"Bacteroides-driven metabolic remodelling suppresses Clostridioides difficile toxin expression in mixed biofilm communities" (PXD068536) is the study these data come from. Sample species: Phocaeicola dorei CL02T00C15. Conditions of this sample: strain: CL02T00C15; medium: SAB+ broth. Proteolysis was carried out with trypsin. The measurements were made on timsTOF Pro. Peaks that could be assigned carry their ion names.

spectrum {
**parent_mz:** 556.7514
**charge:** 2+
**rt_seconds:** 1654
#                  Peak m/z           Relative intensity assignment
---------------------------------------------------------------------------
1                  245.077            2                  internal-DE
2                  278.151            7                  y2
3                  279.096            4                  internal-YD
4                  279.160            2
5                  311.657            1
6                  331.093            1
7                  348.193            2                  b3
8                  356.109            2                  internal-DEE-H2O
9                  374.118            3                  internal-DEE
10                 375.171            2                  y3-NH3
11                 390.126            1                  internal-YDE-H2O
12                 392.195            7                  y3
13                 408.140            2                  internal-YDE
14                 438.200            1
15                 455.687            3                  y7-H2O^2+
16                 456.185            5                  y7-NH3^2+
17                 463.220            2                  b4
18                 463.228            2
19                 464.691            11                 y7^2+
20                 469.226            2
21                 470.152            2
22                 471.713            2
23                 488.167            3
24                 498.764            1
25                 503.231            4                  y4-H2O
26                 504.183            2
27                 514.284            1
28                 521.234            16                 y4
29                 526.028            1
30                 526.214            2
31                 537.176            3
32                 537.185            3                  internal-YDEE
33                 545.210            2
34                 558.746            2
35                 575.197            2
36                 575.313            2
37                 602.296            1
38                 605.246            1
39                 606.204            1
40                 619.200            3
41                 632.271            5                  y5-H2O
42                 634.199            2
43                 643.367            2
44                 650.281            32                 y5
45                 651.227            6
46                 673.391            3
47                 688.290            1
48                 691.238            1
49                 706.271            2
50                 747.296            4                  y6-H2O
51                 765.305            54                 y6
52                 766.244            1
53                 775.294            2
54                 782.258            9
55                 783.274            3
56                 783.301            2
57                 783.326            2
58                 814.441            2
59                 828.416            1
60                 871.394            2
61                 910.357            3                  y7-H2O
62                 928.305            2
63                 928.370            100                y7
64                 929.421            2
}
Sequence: AIYDEENMK
Confidence: 99%
Modified residues: none | Calculated mass: 1111.4856 Da | Precursor error: +2.4 ppm | Matched intensity: 76% | Cleavages seen: 6 of 8 | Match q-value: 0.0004 | Precursor neutral mass: 1111.488 Da